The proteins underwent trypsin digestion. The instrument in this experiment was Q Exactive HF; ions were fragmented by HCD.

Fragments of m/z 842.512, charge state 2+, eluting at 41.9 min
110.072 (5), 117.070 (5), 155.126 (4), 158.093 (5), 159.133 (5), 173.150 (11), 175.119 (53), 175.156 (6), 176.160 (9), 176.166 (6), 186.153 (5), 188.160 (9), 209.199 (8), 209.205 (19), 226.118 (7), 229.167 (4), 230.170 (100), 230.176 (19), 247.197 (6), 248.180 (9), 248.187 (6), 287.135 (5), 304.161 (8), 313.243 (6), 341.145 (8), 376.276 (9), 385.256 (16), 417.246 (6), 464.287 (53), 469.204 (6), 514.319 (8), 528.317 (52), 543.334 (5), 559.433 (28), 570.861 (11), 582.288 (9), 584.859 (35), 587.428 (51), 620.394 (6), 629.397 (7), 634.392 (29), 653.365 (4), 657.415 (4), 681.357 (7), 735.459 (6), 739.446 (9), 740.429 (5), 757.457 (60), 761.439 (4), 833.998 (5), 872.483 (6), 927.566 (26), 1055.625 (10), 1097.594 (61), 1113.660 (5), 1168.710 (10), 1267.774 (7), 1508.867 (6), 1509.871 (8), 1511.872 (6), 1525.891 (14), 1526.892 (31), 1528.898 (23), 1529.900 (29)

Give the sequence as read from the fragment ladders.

The precursor ion at m/z 842.512 carries charge 2+, so its neutral mass is 1683.009 Da.

The y ions, taken from the C-terminus, build up from water plus a proton (19.018):
y1 175.119: +156.101 = R
y2 304.161: +129.042 = E
y3 417.246: +113.085 = L/I
y5 629.397: +212.151 = a mass that would fit L/I + V
y6 757.457: +128.060 = Q
y7 872.483: +115.026 = D
y9 1097.594: +225.111 = a mass that would fit P + Q
From the last y ion to the intact peptide (MH+): 586.42 = K(+229.16) with the terminal +229.16

b-ion series, N-terminus onward, starting at 1.007 (a proton):
b1 587.428: +586.421 = K(+229.16) with the terminal +229.16
b 927.566: +340.138 = a gap, left open
b 1055.625: +128.059 = Q
b 1168.710: +113.085 = L/I
b 1267.774: +99.064 = V
Whole peptide (MH+, less water) minus the last b ion: 398.23 = a gap, left open

From these steps alone: (tmt)-K(tmt)[225.111 Da]DQLVLER. Each L may be isoleucine.

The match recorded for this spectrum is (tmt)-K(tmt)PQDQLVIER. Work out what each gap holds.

225.111: PQ, 225.111 by calculation
Its calculated mass is 1683.008 Da, and the precursor gives 1683.009.

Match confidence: 99%
Identified fragments: 230.170 = tag ion, 1097.594 = y9, 757.457 = y6, 175.119 = y1, 528.317 = b5(2+), 587.428 = b1, 584.859 = b6(2+), 634.392 = b7(2+), 559.433 = a1, 927.566 = b4, 1055.625 = b5, 1168.710 = b6, 582.288 = internal-PQDQL, 739.446 = y6-H2O, 304.161 = y2, 341.145 = internal-PQD, 681.357 = internal-PQDQLV, 629.397 = y5, 226.118 = internal-PQ, 1267.774 = b7, 872.483 = y7, 417.246 = y3, 469.204 = internal-PQDQ, 287.135 = y2-NH3, 833.998 = p-NH3(2+), 158.093 = y1-NH3, 740.429 = y6-NH3